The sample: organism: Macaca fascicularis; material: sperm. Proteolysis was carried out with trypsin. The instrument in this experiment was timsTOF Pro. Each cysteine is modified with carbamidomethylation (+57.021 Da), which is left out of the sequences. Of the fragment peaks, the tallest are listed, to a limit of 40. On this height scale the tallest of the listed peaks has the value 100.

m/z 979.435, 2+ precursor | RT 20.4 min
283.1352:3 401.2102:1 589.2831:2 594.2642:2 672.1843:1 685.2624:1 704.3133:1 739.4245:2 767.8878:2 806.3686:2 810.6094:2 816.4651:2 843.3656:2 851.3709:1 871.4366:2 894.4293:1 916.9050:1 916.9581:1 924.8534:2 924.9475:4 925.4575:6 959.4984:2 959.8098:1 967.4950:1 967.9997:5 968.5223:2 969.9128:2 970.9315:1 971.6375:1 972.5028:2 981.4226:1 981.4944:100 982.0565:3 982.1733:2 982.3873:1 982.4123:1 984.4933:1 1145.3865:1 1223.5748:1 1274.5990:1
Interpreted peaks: 589.2831 -> y5, 401.2102 -> y3, 1274.5990 -> y11, 970.9315 -> parent-NH3^2, 704.3133 -> y6
Peptide: LGSHCEQLDITDSTEPR, 0.90
Chemical formula: C79H128N24O32S; Theoretical neutral mass: 1956.8847 Da; Explained intensity: 5%; Cleavages seen: 4 of 16